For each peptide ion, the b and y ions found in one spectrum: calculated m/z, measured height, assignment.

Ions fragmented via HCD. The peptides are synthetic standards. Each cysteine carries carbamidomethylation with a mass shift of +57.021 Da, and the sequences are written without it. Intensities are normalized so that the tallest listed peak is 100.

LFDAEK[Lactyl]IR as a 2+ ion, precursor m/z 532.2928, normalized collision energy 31
175.1190 23 y1+
261.1598 15 b2+
288.2030 6 y2+
344.7030 1 y5++
376.1867 10 b3+
447.2238 3 b4+
475.7507 6 y7++
488.3191 14 y3+
617.3617 15 y4+
688.3988 24 y5+
776.3825 1 b6+
803.4258 100 y6+
889.4666 1 b7+
950.4942 28 y7+

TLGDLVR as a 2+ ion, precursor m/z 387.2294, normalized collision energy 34
175.1190 38 y1+
215.1390 8 b2+
274.1874 5 y2+
387.2714 51 y3+
502.2984 7 y4+
559.3198 100 y5+
672.4039 11 y6+

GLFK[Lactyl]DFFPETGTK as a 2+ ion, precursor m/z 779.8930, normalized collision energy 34
147.1128 13 y1+
171.1128 15 b2+
248.1605 3 y2+
305.1819 13 y3+
318.1812 8 b3+
406.2296 31 y4+
518.2973 3 b4+
535.2722 5 y5+
632.3250 100 y6+
633.3243 18 b5+
779.3934 59 y7+
926.4618 24 y8+
927.4611 14 b7+
1041.4888 50 y9+
1241.6049 21 y10+
1388.6732 4 y11+

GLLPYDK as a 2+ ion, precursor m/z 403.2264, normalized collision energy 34
147.1128 35 y1+
171.1128 39 b2+
261.6316 13 y4++
262.1397 86 y2+
284.1969 3 b3+
425.2031 46 y3+
522.2559 100 y4+
635.3399 18 y5+

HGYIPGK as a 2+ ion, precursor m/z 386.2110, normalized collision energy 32
147.1128 50 y1+
195.0876 30 b2+
204.1343 20 y2+
284.6476 1 b5++
301.1870 100 y3+
313.1583 8 b6++
358.1510 47 b3+
414.2711 4 y4+
471.2350 59 b4+
568.2878 6 b5+
577.3344 2 y5+
625.3093 8 b6+
634.3559 12 y6+

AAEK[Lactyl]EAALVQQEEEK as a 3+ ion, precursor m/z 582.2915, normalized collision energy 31
143.0815 25 b2+
147.1128 69 y1+
203.1026 1 y3++
272.1241 11 b3+
276.1554 26 y2+
301.1450 15 b5++
336.6636 8 b6++
372.1821 6 b7++
395.6825 7 y6++
405.1980 14 y3+
472.2402 25 b4+
534.2406 34 y4+
601.2828 27 b5+
662.2991 46 y5+
672.3199 42 b6+
735.3596 3 b13++
743.3570 100 b7+
790.3577 76 y6+
856.4411 44 b8+
889.4261 52 y7+
955.5095 7 b9+
1002.5102 8 y8+
1073.5474 1 y9+
1144.5845 1 y10+

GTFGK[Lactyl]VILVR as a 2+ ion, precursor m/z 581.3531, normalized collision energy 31
175.1190 25 y1+
274.1874 5 y2+
282.1448 5 b5++
306.1448 2 b3+
387.2714 6 y3+
400.2737 4 y6++
428.7844 3 y7++
494.2973 1 b9++
500.3555 13 y4+
563.2824 23 b5+
599.4239 10 y5+
662.3508 99 b6+
775.4349 100 b7+
799.5400 8 y6+
856.5615 30 y7+
1003.6299 5 y8+

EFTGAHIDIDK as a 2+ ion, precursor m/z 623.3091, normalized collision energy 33
147.1128 68 y1+
262.1397 68 y2+
277.1183 30 b2+
302.1711 4 y5++
370.7005 22 y6++
375.2238 42 y3+
406.2191 7 y7++
434.7298 29 y8++
435.1874 2 b4+
485.2536 58 y9++
490.2508 52 y4+
506.2245 4 b5+
558.7878 12 y10++
603.3348 42 y5+
643.2834 14 b6+
740.3937 62 y6+
756.3675 8 b7+
811.4308 21 y7+
868.4523 76 y8+
871.3945 20 b8+
969.5000 100 y9+
984.4785 6 b9+
1099.5055 12 b10+
1116.5684 7 y10+